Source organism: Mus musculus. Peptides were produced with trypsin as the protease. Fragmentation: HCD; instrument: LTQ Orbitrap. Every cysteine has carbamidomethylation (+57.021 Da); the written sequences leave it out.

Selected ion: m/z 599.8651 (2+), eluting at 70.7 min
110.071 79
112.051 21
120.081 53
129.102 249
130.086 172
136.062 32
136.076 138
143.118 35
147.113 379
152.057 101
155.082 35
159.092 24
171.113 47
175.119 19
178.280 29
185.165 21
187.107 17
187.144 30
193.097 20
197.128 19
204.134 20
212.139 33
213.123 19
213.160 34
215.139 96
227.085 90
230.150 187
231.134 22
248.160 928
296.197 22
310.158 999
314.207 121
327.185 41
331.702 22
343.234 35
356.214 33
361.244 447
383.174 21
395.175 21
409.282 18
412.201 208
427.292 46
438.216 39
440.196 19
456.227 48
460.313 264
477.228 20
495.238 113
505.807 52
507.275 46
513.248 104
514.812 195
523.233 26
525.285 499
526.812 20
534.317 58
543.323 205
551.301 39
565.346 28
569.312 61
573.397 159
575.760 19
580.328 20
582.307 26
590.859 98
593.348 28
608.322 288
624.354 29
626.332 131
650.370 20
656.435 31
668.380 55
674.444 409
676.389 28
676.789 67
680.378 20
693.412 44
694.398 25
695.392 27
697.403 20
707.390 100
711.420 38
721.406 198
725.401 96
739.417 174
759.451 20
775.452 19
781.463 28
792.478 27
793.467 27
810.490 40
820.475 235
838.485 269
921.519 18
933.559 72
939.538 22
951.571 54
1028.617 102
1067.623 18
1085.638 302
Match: LGK(+226.08)TIVITK
Confidence in the match: 90%
Monoisotopic mass: 1197.7155 Da
Backbone bonds with an ion: 8 of 8
Ions assigned: 147.113 y1, 248.160 y2, 361.244 y3, 460.313 y4, 573.397 y5, 674.444 y6, 1028.617 y7, 514.812 y7^2, 1085.638 y8, 543.323 y8^2, 171.113 b2, 525.285 b3, 626.332 b4, 739.417 b5, 838.485 b6, 951.571 b7, 526.812 b8^2, 129.102 y1-H2O, 130.086 y1-NH3, 230.150 y2-H2O, 231.134 y2-NH3, 343.234 y3-H2O, 656.435 y6-H2O, 505.807 y7-H2O^2, 1067.623 y8-H2O, 534.317 y8-H2O^2, 507.275 b3-H2O, 608.322 b4-H2O, 721.406 b5-H2O, 820.475 b6-H2O, 933.559 b7-H2O, 143.118 a2, 711.420 a5, 810.490 a6, 590.859 precursor-H2O^2, 185.165 int IV-CO, 187.144 int TI-CO, 197.128 int TI-H2O, 213.160 int IV, 215.139 int TI, 296.197 int TIV-H2O, 314.207 int TIV, 412.201 int GK(+226.08), 427.292 int TIVI, 438.216 int K(+226.08)T-H2O, 456.227 int K(+226.08)T, 495.238 int GK(+226.08)T-H2O, 513.248 int GK(+226.08)T, 551.301 int K(+226.08)TI-H2O, 569.312 int K(+226.08)TI, 668.380 int K(+226.08)TIV